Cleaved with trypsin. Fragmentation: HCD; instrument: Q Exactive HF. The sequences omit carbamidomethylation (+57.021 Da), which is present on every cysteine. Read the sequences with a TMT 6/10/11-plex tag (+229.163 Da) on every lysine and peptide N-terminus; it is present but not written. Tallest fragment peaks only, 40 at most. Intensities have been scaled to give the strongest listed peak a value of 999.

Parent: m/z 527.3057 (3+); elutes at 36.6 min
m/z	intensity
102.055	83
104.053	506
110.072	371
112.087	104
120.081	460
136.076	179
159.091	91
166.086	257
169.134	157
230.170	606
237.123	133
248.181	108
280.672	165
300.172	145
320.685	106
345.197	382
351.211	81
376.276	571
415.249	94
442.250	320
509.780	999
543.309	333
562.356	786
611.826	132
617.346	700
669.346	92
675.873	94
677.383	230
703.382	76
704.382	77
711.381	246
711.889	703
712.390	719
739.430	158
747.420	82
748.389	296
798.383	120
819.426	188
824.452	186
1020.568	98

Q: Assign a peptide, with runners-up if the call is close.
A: {"SSRPVFDWK": "99%"}

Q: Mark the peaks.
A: 112.087: immonium R-NH3, 120.081: immonium F, 159.091: immonium W, 230.170: tag ion, 280.672: b3^2, 320.685: b4-NH3^2, 376.276: y1, 509.780: b7^2, 543.309: b3-NH3, 562.356: y2, 677.383: y3, 739.430: b5-NH3, 824.452: y4, 1020.568: y6

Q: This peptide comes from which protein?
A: Glutaryl-CoA dehydrogenase, mitochondrial (Gcdh, A6IY64), residues 52 to 60.

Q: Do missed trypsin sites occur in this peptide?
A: No, none.